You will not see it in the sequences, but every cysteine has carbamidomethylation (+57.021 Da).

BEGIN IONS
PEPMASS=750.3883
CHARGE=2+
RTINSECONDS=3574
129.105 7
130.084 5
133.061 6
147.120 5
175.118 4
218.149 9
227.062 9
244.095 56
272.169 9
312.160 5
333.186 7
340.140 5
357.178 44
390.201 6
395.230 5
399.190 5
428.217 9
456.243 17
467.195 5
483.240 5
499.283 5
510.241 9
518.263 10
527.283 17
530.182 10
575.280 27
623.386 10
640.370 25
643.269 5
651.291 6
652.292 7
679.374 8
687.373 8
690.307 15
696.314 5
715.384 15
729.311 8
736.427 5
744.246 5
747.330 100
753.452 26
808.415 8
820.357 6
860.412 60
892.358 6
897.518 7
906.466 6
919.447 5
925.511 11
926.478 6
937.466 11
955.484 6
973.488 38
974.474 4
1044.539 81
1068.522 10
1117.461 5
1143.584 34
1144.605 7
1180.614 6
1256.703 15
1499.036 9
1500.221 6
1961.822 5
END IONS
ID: DQLVAILGDGGAGDAK
How sure: 0.99
Other candidates: nothing close
Modifications: none
Residues the ladder does not order: D1-Q2, G11-A12, G13-D14, A15-K16
Annotated peaks:
y2	218.15
b2-NH3	227.06
b2	244.10
b3	357.18
y4	390.20
b4	456.24
y6	518.26
b5	527.28
y7	575.28
b6	640.37
y8	690.31
y9-H2O	729.31
b7-NH3	736.43
y9	747.33
b7	753.45
y10	860.41
b9	925.51
y11-H2O	955.48
y11	973.49
y12	1044.54
y13	1143.58
y14	1256.70

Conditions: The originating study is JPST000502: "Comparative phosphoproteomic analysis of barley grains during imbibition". Experimental condition: organism: Hordeum vulgare; strain: Golden Promise; material: embryo; extract: phosphopeptide enrichment (HAMMOC, titania). The digest was prepared with trypsin. Measured on TripleTOF 5600.